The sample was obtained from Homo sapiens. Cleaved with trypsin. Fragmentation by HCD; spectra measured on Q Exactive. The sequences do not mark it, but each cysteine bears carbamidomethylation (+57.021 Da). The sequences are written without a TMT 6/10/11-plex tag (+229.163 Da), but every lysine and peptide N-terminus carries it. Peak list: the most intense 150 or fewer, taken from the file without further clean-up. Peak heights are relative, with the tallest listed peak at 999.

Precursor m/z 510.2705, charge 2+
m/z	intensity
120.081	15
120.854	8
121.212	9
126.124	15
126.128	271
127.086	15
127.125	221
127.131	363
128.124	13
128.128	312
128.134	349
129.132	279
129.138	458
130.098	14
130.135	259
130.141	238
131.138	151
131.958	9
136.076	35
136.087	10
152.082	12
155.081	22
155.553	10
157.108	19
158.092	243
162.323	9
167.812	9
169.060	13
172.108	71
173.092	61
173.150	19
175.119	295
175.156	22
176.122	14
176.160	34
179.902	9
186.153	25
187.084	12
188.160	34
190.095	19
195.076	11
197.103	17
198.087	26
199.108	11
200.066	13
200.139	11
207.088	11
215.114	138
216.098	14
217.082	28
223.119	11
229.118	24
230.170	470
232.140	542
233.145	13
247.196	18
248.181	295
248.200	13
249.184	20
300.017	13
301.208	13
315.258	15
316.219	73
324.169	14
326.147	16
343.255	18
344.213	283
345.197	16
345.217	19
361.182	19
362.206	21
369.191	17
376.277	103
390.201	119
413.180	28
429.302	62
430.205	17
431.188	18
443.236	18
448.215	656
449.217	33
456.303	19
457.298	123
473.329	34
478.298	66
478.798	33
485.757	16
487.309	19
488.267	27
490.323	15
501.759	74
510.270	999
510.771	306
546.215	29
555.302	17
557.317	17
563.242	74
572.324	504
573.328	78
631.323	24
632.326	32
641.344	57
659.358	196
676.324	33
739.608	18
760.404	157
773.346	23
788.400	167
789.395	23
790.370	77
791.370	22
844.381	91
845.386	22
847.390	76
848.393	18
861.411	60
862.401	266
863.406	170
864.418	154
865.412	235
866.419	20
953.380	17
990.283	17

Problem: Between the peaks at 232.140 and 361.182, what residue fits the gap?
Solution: They sit 129.042 apart, and that matches glutamate (E) (residue mass 129.043).

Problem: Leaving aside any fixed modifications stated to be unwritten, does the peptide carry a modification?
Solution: No modification to report.

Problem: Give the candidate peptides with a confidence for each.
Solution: NIDSEGR
Estimated confidence: high
Competing matches: none in contention

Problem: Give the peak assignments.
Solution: tag reporter at 126.124; tag reporter at 126.128; tag reporter at 127.125; tag reporter at 127.131; tag reporter at 128.124; tag reporter at 128.128; tag reporter at 128.134; tag reporter at 129.132; tag reporter at 129.138; tag reporter at 130.135; tag reporter at 130.141; tag reporter at 131.138; y(1)-H2O at 157.108; y(1)-NH3 at 158.092; y(1) at 175.119; y(1)+i at 176.122; y(2)-NH3 at 215.114; y(4)-NH3^2 at 216.098; SE internal at 217.082; ID internal at 229.118; tag ion at 230.170; y(2) at 232.140; y(2)+i at 233.145; a(1) at 316.219; b(1) at 344.213; b(1)+i at 345.217; y(3) at 361.182; a(2) at 429.302; y(4)-H2O at 430.205; y(4)-NH3 at 431.188; y(4) at 448.215; y(4)+i at 449.217; b(2) at 457.298; precursor-NH3^2 at 501.759; precursor^2 at 510.270; precursor^2+i at 510.771; y(5)-NH3 at 546.215; b(3)-NH3 at 555.302; y(5) at 563.242; b(3) at 572.324; b(3)+i at 573.328; b(4)-H2O at 641.344; b(4) at 659.358; y(6) at 676.324; a(5) at 760.404; b(5) at 788.400

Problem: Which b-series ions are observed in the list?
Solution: b1, b2, b3, b4 and b5.